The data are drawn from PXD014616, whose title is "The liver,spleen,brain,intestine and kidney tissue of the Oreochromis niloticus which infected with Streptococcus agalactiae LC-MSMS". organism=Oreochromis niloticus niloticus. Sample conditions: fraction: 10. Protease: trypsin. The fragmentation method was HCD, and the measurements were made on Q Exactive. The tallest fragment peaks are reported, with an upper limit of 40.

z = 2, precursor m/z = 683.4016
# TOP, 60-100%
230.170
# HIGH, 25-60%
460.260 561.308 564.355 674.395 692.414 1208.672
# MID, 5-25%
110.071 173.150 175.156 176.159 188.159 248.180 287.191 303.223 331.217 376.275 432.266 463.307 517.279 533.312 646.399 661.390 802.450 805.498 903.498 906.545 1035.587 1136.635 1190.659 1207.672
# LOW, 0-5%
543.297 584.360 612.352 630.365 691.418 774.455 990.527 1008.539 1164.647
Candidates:
- (tmt)-TETIQTSK(tmt) (0.99)
Molecular formula: C53[13C]8H106N12[15N]2O20 | Calculated mass: 1364.7917 Da | Bonds covered: 7 of 7 | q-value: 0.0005 | Peptide ends: one end was not made by the enzyme
Matched peaks:
230.170  cleaved tag
303.223  a1
331.217  b1
376.275  y1
432.266  a2
460.260  b2
463.307  y2
533.312  a3
543.297  b3-H2O
561.308  b3
564.355  y3
646.399  a4
674.395  b4
692.414  y4
774.455  a5
802.450  b5
805.498  y5
903.498  b6
906.545  y6
990.527  b7
1035.587  y7